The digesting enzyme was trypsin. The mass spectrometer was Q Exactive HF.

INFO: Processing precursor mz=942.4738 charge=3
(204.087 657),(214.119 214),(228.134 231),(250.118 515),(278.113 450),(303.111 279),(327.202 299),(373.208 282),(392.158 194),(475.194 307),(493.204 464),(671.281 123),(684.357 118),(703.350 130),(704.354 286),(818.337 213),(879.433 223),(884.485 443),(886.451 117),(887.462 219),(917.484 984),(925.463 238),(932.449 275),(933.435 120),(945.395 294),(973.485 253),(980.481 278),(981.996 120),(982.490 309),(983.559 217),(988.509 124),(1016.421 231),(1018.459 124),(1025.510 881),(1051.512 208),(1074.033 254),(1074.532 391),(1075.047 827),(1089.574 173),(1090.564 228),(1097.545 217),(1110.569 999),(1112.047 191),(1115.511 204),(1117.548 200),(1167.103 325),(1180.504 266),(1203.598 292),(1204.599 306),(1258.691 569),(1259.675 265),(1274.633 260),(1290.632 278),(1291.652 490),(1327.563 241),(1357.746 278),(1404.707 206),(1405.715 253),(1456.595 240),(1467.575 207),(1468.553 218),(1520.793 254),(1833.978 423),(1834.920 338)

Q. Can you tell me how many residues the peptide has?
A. It has 24 residues.

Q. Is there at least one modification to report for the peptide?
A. No modifications to list.

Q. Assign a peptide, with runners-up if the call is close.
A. NYNTLAVSEPSEYVFQVQLNRPEK - very strong, 99%

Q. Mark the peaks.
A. 373.208 = y(3) +PEK; 884.485 = y(7); 983.559 = y(8) +V; 1258.691 = y(10) +FQ; 1357.746 = y(11) +V; 1520.793 = y(12) +Y; 1833.978 = y(15) +PSE; 917.484 = y(15)(2+); 981.996 = y(16)(2+) +E; 1025.510 = y(17)(2+) +S; 1075.047 = y(18)(2+) +V; 1110.569 = y(19)(2+) +A; 1167.103 = y(20)(2+) +L; 1274.633 = y(22)(2+) +NT; 278.113 = b(2) +NY; 392.158 = b(3) +N; 493.204 = b(4) +T; 973.485 = y(16)-NH3(2+); 475.194 = b(4)-H2O; 250.118 = a(2); 228.134 = internal QV